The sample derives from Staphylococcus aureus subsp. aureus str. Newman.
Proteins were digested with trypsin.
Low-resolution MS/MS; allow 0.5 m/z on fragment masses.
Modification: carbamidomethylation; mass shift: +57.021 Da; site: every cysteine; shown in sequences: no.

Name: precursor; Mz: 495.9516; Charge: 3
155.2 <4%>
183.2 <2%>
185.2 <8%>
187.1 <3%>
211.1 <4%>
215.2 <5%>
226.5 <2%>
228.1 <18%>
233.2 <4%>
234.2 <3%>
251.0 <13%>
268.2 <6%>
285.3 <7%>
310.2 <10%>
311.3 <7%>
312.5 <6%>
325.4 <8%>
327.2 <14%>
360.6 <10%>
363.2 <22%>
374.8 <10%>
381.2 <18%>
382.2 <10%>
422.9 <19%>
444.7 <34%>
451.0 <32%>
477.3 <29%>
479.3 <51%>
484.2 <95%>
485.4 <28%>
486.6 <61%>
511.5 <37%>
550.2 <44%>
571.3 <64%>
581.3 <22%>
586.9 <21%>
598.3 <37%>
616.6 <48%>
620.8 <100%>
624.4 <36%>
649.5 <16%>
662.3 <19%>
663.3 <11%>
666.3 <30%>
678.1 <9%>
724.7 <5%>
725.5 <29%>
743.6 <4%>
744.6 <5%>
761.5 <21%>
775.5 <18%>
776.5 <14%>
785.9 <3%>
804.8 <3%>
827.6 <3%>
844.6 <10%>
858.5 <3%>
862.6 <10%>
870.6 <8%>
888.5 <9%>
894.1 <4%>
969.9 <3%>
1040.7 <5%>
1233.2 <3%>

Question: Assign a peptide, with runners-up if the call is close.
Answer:
  LNVTAVYTIEQVK(+8.01) [secure]

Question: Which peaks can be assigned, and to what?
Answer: b9-H2O++ = 479.3, b11++ = 616.6, b6 = 598.3, y4 = 511.5, y5 = 624.4, y7++ = 444.7, b12++ = 666.3, y6 = 725.5, y6++ = 363.2, b6-NH3 = 581.3, b7 = 761.5, b8-H2O++ = 422.9, b2 = 228.1, b7++ = 381.2, b3 = 327.2, b8 = 862.6, b3-NH3 = 310.2, y12-H2O++ = 678.1, y7 = 888.5, y9-H2O = 1040.7, b2-NH3 = 211.1, y1 = 155.2

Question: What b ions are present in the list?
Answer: b2, b3, b6, b7, b8, b11 and b12.